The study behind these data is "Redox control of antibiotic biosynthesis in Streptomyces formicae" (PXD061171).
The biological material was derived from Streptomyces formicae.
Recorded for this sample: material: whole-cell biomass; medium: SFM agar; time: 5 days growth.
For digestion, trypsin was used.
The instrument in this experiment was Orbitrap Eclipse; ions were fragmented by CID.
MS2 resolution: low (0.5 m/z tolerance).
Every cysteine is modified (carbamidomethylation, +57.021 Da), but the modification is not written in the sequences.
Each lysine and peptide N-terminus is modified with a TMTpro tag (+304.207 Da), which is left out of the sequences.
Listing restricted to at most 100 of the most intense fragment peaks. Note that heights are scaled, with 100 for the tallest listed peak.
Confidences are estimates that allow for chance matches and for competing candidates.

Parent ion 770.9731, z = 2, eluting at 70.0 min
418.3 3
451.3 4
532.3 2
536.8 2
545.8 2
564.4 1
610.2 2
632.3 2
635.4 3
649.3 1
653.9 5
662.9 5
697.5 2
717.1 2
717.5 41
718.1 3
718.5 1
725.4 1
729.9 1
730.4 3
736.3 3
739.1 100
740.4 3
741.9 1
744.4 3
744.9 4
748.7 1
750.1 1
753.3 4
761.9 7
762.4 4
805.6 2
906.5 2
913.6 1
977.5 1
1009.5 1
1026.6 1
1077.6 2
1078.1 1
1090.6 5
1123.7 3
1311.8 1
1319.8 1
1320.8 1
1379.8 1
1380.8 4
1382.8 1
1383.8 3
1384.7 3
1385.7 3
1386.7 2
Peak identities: 451.3 is y1 +K; 564.4 is y2 +L; 635.4 is y3 +A; 1123.7 is y8; 418.3 is b1 +L; 736.3 is b4 +NGM[+15.9949]; 906.5 is b6 +GL; 977.5 is b7 +A; 1090.6 is b8 +L; 730.4 is y4-H2O; 761.9 is prec-H2O^2
Likeliest peptide: LNGM[+15.9949]GLALK (prob. 90%)
Modifications: oxidation on M4
Molecular formula: C56[13C]14H123N13[15N]4O18S
Theoretical neutral mass: 1539.9304 Da
Explained intensity: 13%
Bond coverage: 5 of 8
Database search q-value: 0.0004
Protein match: DNA-directed RNA polymerase subunit alpha (rpoA, A0A291QDG2)
Species: Streptomyces formicae
Precursor neutral mass: 1539.932 Da